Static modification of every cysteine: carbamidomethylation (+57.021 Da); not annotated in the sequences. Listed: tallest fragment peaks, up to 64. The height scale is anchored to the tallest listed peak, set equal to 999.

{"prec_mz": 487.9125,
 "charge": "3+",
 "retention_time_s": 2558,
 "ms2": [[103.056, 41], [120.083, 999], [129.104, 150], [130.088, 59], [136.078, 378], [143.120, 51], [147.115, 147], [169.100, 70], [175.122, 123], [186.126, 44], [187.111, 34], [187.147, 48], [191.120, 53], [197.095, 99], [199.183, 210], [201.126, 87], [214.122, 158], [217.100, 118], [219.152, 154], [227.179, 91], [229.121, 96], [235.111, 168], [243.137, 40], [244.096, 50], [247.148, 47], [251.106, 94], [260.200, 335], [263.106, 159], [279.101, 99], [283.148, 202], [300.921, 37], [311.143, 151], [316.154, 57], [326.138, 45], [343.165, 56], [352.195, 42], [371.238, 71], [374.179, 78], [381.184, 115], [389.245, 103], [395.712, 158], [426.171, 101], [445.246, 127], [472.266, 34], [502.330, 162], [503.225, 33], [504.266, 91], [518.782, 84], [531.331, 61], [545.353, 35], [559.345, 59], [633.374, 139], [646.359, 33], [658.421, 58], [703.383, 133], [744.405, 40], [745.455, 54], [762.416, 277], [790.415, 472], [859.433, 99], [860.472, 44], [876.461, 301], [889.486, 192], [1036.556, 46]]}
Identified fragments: 175.122 y1, 531.331 y4, 646.359 y5, 703.383 y6, 352.195 y6²⁺, 790.415 y7, 395.712 y7²⁺, 889.486 y8, 445.246 y8²⁺, 1036.556 y9, 518.782 y9²⁺, 263.106 b2, 426.171 b3, 235.111 a2, 169.100 int VS-H2O, 187.111 int VS, 201.126 int EV-CO, 219.152 int FV-CO, 229.121 int EV, 247.148 int FV, 251.106 int DY-CO, 279.101 int DY, 283.148 int YF-CO, 311.143 int YF, 120.083 immonium F, 136.078 immonium Y
Candidate: FDYFVSGDEVKR
Match probability: 99%
Theoretical neutral mass: 1460.6936 Da; Share of listed intensity explained: 54%; Bond coverage: 8 of 11; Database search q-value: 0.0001; Source protein: HAD family phosphatase (RAK27_16300, A0AAW9K307); Location: 131-142; Taxon: Carnobacterium maltaromaticum; Order not fixed by the main ion series: F1-D2, E9-K11
Apparently also in the isolation window: VNEMIELK/2 at m/z 488.27, with 147.115 y1, 214.122 b2, 260.200 y2, 343.165 b3, 389.245 y3, 502.330 y4, 633.374 y5, 762.416 y6, 876.461 y7

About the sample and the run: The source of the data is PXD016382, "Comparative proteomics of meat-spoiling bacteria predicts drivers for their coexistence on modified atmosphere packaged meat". Digested with trypsin. Precursors were fragmented using HCD; instrument: Q Exactive HF-X.